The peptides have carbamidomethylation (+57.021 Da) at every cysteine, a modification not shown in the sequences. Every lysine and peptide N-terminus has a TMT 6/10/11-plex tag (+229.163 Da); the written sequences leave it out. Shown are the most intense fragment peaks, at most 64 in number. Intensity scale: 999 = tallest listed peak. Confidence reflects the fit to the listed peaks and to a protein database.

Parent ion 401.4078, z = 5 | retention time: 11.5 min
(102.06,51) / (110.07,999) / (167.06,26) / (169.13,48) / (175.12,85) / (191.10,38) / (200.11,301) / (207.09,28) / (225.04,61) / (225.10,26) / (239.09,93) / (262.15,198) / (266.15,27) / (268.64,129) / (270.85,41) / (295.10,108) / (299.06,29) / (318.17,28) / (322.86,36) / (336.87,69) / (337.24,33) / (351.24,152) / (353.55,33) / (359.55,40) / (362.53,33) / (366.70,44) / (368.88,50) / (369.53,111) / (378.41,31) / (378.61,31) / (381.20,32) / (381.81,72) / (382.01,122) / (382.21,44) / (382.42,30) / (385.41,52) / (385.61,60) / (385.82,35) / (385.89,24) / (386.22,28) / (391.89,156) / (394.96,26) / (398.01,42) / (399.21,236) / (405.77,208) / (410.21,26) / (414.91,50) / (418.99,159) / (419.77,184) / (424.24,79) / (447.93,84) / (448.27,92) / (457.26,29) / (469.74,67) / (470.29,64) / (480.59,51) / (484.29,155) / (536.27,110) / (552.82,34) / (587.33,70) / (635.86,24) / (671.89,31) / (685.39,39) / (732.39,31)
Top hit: KNHEHS(+79.97)PVHHSR
How sure: 99%
Chemical formula: C77[13C]8H134N27[15N]2O25P
Monoisotopic mass: 2002.0052 Da
Mass error: -1.3 ppm
Bond coverage: 10 of 11
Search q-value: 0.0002
Protein: USP6 N-terminal-like protein (Usp6nl, Q80XC3)
Protein positions: 408-419
Measured neutral mass: 2002.003 Da
Order not shown by the fragments: K1-N2
Annotated peaks:
(102.06,51) "imm E" / (110.07,999) "imm H" / (167.06,26) "?" / (169.13,48) "?" / (175.12,85) "y1" / (191.10,38) "y3-H2O++" / (200.11,301) "y3++" / (207.09,28) "int HS-H2O" / (225.04,61) "?" / (225.10,26) "int HS" / (239.09,93) "?" / (262.15,198) "y2" / (266.15,27) "?" / (268.64,129) "y4++" / (270.85,41) "?" / (295.10,108) "?" / (299.06,29) "?" / (318.17,28) "y5++" / (322.86,36) "?" / (336.87,69) "?" / (337.24,33) "?" / (351.24,152) "b2++" / (353.55,33) "?" / (359.55,40) "?" / (362.53,33) "?" / (366.70,44) "y6++" / (368.88,50) "b5+++" / (369.53,111) "?" / (378.41,31) "?" / (378.61,31) "?" / (381.20,32) "y3-H2O" / (381.81,72) "parent-H3PO4^5" / (382.01,122) "parent-H3PO4^5 isotope" / (382.21,44) "parent-H3PO4^5 2nd isotope" / (382.42,30) "parent-H3PO4^5 3rd isotope" / (385.41,52) "?" / (385.61,60) "?" / (385.82,35) "?" / (385.89,24) "?" / (386.22,28) "?" / (391.89,156) "?" / (394.96,26) "?" / (398.01,42) "parent-NH3^5" / (399.21,236) "y3" / (405.77,208) "?" / (410.21,26) "?" / (414.91,50) "?" / (418.99,159) "?" / (419.77,184) "b3++" / (424.24,79) "?" / (447.93,84) "?" / (448.27,92) "?" / (457.26,29) "?" / (469.74,67) "y8-H3PO4++" / (470.29,64) "?" / (480.59,51) "?" / (484.29,155) "b4++" / (536.27,110) "y4" / (552.82,34) "b5++" / (587.33,70) "b6-H3PO4++" / (635.86,24) "b7-H3PO4++" / (671.89,31) "?" / (685.39,39) "b8-H3PO4++" / (732.39,31) "y6"

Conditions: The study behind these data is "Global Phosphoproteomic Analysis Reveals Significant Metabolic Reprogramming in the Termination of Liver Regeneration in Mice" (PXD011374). The biological material was derived from Mus musculus. Sample details: material: liver; extract: phosphopeptides (IMAC enrichment). The proteins were cleaved with trypsin. The instrument in this experiment was Q Exactive Plus; ions were fragmented by HCD.